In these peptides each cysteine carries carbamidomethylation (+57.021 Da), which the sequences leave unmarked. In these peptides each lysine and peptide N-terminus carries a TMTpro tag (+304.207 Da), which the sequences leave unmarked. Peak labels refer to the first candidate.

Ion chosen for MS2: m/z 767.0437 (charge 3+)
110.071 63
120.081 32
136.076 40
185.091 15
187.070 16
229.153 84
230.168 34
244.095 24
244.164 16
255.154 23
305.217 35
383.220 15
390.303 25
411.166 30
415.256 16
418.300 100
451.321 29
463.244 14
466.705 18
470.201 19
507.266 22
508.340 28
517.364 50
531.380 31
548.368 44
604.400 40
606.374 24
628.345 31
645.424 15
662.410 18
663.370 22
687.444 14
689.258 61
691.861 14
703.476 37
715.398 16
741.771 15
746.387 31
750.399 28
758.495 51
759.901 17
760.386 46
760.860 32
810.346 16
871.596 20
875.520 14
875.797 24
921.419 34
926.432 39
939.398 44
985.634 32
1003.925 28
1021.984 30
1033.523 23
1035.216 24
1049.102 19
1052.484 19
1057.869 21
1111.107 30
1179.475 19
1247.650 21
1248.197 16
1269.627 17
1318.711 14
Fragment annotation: 229.15 -> y2 +PI | 689.26 -> y5 +YD(na)C | 939.40 -> y7 +HI | 470.20 -> y7^2+ | 1052.48 -> y8 +I | 418.30 -> b1 +I | 517.36 -> b2 +V | 604.40 -> b3 +S | 703.48 -> b4 +V | 875.52 -> b6 +GD | 1247.65 -> b9 +DQE | 390.30 -> a1 | 110.07 -> immonium H | 136.08 -> immonium Y | 305.22 -> cleaved tag
Likeliest peptide: IVSVGDDQEIHIYDCPI + a sodium ion in place of a proton (+21.982 Da) (site open), 90%
From protein: Superkiller complex protein 8 (SKIC8, Q9GZS3)
Organism: Homo sapiens

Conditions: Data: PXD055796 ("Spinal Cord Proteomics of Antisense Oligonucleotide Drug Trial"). The specimen is from Homo sapiens. The sample: run type: fraction series; material: spinal cord tissue; extract: high-pH reversed-phase peptide fraction; fraction: 58. Cleaved with trypsin. Spectra were recorded on Orbitrap Astral using HCD fragmentation.